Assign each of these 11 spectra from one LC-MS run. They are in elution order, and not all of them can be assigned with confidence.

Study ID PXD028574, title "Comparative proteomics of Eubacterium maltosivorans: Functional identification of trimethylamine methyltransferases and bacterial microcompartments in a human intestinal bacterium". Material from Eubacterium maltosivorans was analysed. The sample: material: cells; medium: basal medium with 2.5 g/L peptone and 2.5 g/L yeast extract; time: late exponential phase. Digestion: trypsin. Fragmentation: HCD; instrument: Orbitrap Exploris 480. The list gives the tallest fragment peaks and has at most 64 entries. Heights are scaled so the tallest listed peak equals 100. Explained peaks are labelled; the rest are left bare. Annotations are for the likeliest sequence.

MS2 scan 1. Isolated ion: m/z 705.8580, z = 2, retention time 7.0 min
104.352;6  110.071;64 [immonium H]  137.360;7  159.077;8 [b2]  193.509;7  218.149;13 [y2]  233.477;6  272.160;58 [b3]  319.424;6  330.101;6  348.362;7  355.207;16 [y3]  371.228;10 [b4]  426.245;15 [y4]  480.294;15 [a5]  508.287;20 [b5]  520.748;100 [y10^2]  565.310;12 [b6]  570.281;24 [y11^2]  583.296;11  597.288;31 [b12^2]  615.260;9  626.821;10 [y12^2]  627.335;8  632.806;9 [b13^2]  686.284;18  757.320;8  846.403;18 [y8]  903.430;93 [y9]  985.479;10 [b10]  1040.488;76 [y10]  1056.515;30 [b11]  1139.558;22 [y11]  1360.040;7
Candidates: {"SAIVHGGYAEAHAK": 0.99}
Precursor error: -2.6 ppm
Backbone bonds with an ion: 9 of 13
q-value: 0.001
Neutral mass: 1409.701 Da
Termini: one end was not made by the enzyme

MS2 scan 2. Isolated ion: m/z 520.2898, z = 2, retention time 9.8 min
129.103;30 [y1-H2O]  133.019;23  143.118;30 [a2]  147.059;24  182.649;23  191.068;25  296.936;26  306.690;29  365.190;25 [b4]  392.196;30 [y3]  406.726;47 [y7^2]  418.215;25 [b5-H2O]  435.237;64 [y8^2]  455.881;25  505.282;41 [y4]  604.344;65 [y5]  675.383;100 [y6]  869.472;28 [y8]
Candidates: {"GLGHAVLC[Propionamide]AK": 0.75}
Neutral mass: 1038.565 Da

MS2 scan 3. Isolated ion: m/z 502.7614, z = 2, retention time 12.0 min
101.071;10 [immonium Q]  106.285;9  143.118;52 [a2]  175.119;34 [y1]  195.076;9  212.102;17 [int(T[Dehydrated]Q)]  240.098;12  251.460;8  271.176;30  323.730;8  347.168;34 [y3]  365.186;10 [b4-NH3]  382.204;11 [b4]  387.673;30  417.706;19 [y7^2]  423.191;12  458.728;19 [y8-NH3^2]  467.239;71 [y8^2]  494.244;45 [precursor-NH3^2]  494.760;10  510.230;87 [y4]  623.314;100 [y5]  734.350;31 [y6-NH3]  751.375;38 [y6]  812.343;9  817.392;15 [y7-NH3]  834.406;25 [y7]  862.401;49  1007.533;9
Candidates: {"AVT[Dehydrated]QLYGDR": 0.90}
Precursor error: -0.4 ppm
Backbone bonds with an ion: 7 of 8
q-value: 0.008
Neutral mass: 1003.508 Da

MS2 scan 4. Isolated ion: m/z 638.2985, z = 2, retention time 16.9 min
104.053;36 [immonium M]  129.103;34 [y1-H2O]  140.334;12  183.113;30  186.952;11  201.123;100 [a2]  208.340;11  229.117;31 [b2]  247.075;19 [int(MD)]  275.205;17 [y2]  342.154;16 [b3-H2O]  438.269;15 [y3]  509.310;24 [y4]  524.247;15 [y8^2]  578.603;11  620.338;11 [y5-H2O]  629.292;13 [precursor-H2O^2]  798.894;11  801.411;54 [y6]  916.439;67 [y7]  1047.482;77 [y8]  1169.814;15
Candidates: {"EVMDYEAYKK": 0.99}
Precursor error: -2.2 ppm
Backbone bonds with an ion: 6 of 9
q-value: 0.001
Neutral mass: 1274.582 Da
Termini: one end was not made by the enzyme

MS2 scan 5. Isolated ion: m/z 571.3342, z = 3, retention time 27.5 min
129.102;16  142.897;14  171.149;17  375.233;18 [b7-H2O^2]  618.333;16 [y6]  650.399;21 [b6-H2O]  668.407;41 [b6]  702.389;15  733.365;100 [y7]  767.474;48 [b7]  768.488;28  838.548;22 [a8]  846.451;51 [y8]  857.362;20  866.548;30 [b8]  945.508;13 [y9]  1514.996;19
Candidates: {"RVIPTTVVIN[Deamidated]GALMAR": 0.90}
Precursor error: -0.4 ppm
Backbone bonds with an ion: 5 of 15
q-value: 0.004
Neutral mass: 1710.981 Da

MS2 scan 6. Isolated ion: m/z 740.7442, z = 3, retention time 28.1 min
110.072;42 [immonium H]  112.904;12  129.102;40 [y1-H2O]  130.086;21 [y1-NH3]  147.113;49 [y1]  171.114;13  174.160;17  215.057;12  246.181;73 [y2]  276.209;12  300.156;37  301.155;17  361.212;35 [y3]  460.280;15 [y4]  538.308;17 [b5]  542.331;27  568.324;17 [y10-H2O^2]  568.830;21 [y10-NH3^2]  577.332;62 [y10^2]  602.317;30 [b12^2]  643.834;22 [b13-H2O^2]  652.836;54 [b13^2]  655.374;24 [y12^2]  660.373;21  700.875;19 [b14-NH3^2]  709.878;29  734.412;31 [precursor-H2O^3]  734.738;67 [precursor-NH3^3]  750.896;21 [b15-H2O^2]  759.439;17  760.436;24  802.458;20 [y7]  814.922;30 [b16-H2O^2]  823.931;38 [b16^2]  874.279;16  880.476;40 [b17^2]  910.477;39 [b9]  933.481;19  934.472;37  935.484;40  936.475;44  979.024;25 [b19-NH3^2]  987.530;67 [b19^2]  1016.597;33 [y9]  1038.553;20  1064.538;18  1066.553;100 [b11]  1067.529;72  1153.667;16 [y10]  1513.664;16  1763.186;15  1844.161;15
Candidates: {"RVPANVTGDGVHTITQLVDVK via the M+1 peak": 0.99}
Backbone bonds with an ion: 11 of 20
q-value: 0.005
Neutral mass: 2219.211 Da (M+1 peak)

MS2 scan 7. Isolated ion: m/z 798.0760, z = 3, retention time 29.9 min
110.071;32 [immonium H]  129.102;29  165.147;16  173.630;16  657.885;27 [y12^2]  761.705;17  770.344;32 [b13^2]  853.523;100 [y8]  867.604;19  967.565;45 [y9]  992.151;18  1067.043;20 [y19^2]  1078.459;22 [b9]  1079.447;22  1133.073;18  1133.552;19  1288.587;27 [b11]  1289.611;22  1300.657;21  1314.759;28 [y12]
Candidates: {"KMEDC[Propionamide]SELAPLHNPANLIGIR": 0.35}
Neutral mass: 2391.206 Da

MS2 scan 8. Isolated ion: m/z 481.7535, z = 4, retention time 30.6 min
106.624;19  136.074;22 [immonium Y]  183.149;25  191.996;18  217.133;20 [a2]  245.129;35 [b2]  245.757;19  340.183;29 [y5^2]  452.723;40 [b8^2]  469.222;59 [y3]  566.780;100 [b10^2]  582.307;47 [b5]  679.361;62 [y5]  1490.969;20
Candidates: {"PFVTHHNALDIPLYMR": 0.90}
Precursor error: +1.2 ppm
Backbone bonds with an ion: 6 of 15
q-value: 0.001
Neutral mass: 1922.985 Da

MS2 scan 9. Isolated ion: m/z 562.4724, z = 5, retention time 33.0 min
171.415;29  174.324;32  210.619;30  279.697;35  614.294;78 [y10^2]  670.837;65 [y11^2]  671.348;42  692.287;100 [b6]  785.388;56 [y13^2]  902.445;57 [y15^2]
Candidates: {"KEGFDDIAESFTQIC[Propionamide]VAEKAHENR": 0.35}
Neutral mass: 2807.326 Da

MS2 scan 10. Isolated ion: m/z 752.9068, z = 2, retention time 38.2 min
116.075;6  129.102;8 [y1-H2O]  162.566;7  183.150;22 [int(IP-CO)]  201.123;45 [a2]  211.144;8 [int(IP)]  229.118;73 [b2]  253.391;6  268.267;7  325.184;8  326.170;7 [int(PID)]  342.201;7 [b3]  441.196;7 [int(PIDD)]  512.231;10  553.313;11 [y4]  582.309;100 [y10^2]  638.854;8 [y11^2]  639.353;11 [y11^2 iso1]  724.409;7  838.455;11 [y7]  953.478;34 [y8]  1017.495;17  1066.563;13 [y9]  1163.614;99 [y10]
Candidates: {"DIIPIDDAVKFMK": 0.99}
Precursor error: -1.1 ppm
Backbone bonds with an ion: 6 of 12
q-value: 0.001
Neutral mass: 1503.799 Da
Termini: one end was not made by the enzyme

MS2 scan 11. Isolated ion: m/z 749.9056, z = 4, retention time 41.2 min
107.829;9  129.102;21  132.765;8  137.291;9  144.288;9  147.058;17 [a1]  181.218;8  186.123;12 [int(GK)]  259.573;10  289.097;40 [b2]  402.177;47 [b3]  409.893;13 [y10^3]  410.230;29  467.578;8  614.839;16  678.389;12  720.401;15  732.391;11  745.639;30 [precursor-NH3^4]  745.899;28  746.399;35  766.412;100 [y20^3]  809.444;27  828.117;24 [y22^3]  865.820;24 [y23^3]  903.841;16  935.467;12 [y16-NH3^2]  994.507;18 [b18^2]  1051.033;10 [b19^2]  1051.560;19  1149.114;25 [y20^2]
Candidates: {"C[Propionamide]NLLGKPVITATQMLDSMIRNPRPTR": 0.40}
Neutral mass: 2995.593 Da